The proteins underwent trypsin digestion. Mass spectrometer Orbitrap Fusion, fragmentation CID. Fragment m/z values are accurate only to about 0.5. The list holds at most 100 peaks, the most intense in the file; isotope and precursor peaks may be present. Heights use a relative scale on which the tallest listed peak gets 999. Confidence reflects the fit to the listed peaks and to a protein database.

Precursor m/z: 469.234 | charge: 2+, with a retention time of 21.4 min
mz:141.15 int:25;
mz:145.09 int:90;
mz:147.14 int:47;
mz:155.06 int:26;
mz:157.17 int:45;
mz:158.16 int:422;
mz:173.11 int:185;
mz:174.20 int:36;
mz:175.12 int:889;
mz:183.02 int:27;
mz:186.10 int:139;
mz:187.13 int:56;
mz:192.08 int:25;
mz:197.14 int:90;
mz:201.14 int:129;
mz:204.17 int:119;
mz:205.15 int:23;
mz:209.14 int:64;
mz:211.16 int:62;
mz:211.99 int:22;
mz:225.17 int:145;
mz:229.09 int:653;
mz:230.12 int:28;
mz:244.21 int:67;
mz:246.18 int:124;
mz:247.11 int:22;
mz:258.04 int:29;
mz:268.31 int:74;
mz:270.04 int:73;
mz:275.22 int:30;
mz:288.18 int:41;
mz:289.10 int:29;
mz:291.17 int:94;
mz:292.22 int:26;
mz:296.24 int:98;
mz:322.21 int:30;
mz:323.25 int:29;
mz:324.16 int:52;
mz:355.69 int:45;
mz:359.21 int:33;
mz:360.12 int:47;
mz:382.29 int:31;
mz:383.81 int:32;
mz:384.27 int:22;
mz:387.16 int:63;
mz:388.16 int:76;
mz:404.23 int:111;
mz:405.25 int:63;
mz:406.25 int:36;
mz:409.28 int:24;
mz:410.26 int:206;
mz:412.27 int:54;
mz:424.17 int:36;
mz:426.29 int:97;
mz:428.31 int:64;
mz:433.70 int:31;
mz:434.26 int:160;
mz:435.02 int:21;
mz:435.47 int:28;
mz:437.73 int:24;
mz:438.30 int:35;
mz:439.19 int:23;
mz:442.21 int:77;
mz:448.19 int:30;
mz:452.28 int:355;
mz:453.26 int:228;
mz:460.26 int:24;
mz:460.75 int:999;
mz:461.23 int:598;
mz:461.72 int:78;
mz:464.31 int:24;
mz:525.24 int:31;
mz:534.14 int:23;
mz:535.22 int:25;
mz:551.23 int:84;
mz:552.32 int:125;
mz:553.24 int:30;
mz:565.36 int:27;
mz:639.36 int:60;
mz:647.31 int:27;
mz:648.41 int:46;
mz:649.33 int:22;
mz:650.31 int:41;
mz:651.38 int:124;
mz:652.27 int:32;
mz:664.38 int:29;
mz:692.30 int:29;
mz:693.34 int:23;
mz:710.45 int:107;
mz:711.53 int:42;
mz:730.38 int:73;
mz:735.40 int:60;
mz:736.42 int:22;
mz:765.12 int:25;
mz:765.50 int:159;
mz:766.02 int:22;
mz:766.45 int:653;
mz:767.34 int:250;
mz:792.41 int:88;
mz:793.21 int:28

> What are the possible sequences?
#1 ATDVM[Oxidation]LSGK | 0.99

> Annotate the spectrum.
147.14: y1; 204.17: y2; 291.17: y3; 404.23: y4; 551.23: y5; 765.50: y7; 173.11: b2; 288.18: b3; 387.16: b4; 647.31: b6; 186.10: y2-H2O; 155.06: b2-H2O; 145.09: a2

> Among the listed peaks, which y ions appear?
y1, y2, y3, y4, y5 and y7.

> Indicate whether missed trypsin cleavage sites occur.
Count: 0.